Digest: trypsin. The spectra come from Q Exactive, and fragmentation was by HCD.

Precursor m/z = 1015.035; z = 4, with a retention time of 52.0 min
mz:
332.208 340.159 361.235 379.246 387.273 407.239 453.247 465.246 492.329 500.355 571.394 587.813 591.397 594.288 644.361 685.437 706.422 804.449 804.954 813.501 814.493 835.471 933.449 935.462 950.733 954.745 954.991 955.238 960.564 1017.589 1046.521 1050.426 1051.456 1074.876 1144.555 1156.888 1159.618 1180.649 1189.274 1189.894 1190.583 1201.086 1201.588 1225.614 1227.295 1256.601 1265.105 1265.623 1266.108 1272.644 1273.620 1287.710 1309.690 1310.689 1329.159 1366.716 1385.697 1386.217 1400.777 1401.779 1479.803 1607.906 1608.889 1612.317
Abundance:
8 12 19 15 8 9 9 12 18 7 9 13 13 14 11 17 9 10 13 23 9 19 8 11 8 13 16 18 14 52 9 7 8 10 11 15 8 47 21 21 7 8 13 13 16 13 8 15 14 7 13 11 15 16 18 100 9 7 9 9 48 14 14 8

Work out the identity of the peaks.
1366.716 -> y12+, 1017.589 -> y9+, 1479.803 -> y13+, 1180.649 -> y10+, 813.501 -> y7+, 1189.274 -> y30+++, 835.471 -> b7+, 361.235 -> b3-H2O+, 1329.159 -> y22++, 492.329 -> b4+, 685.437 -> y6+, 1310.689 -> y11+ M+1, 379.246 -> b3+, 1309.690 -> y11+, 960.564 -> y8+, 1607.906 -> y14+, 1225.614 -> b20++, 804.954 -> y14++ M+1, 1256.601 -> y21-NH3++, 1201.588 -> y20++ M+1, 591.397 -> b5+, 587.813 -> b10++, 465.246 -> int. HLVD, 1287.710 -> b11+, 644.361 -> b11++, 804.449 -> y14++, 1074.876 -> y27+++, 453.247 -> int. PQNL, 706.422 -> b6+, 1401.779 -> b12+ M+1, 1385.697 -> y23++, 571.394 -> y5+, 1400.777 -> b12+, 1201.086 -> y20++, 387.273 -> y3+, 1265.105 -> y21++, 1272.644 -> y32+++, 500.355 -> y4+

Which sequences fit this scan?
LKHLVDEPQNLIKQNC[+57.0215]DQFEKLGEYGFQNALIVR
Confidence in the match: high, 99%

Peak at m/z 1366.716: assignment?
The peak at m/z 1366.716 is assigned to y12+, which represents the last 12 residues (GEYGFQNALIVR), charge 1+.

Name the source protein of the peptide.
Albumin (ALB, P02769), residues 400 to 433.

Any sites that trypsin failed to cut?
Missed sites: 3, after K2, K13 and K21.

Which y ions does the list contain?
y3, y4, y5, y6, y7, y8, y9, y10, y11, y12, y13, y14, y20, y21, y22, y23, y27, y30 and y32.